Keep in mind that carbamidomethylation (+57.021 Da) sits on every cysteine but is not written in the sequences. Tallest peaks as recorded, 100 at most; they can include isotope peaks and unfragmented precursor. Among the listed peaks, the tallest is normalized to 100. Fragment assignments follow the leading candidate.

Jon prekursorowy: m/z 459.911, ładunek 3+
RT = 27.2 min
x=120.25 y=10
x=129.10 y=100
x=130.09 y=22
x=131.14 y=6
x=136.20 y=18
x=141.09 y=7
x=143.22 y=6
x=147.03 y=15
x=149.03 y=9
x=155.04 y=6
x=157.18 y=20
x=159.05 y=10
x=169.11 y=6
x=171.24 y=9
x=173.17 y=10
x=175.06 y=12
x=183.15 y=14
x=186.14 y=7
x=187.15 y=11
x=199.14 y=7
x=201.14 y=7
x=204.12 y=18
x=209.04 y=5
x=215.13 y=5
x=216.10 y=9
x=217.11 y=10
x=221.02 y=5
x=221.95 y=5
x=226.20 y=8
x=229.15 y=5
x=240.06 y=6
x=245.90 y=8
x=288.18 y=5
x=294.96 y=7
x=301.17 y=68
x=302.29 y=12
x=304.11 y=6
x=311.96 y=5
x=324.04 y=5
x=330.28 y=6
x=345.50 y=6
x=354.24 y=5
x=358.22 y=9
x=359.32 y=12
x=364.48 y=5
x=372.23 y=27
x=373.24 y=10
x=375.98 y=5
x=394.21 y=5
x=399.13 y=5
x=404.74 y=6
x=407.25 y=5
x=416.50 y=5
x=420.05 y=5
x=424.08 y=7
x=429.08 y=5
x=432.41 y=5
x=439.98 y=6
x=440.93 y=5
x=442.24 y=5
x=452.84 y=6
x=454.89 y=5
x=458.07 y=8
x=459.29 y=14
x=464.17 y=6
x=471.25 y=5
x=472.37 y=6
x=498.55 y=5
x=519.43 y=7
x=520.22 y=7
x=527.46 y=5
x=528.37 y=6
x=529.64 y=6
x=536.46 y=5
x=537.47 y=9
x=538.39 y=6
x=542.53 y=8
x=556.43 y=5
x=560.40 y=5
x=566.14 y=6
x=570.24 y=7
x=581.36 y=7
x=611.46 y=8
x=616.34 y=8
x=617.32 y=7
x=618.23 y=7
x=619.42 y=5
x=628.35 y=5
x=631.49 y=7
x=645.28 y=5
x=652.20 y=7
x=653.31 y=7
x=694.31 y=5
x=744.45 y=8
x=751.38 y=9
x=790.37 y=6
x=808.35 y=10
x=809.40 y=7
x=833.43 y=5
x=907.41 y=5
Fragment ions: 147.03 (y1 +K), 204.12 (y2 +G), 301.17 (y3 +P), 372.23 (y4 +A), 471.25 (y5 +V), 157.18 (b2 +GV), 304.11 (b3 +M[Oxidation]), 226.20 (b4 2+ +F), 808.35 (b7 +NKD), 907.41 (b8 +V), 129.10 (a2 or y1-H2O), 809.40 (b7 M+1)
Suggested sequence: GVM[Oxidation]FNKDVVAPGK
Confidence in the match: near certain
Alternative assignments: none
Elemental formula: C61H100N16O18S
Monoisotopic mass: 1376.7122 Da
Matched intensity: 32%
Cleavages seen: 9 of 12
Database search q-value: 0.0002
Observed mass: 1376.711 Da
Residues whose order the peaks leave open: G1-V2, N5-D7

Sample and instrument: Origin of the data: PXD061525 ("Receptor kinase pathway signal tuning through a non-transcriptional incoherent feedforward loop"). Source organism: Arabidopsis thaliana. The proteins were cleaved with trypsin. The instrument was Orbitrap Fusion. Fragment masses are of low resolution, good to about 0.5 m/z.